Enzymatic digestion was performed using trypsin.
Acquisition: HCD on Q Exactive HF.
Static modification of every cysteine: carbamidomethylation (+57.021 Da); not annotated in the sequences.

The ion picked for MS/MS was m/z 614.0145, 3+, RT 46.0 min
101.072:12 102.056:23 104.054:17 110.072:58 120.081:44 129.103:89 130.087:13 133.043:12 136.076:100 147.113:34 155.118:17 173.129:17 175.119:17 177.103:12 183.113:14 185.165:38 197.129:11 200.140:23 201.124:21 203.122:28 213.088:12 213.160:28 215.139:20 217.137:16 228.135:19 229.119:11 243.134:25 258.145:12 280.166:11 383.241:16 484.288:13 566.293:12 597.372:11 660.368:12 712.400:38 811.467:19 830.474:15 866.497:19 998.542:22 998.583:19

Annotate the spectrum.
ion	m/z
y1 +K	147.113
y3 +HV	383.241
y4 +T	484.288
y5 +L	597.372
y6 +D	712.400
y7 +V	811.467
b2 +VL	213.160
b8	866.497
y1-H2O	129.103
y1-NH3	130.087
a2	185.165
internal-LT-H2O	197.129
internal-DL-CO	201.124
internal-PD	213.088
internal-LT	215.139
internal-DL	229.119
imm E	102.056
imm H	110.072
imm Y	136.076

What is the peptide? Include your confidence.
#1 VLLKPDAEYVDLTHVK [high]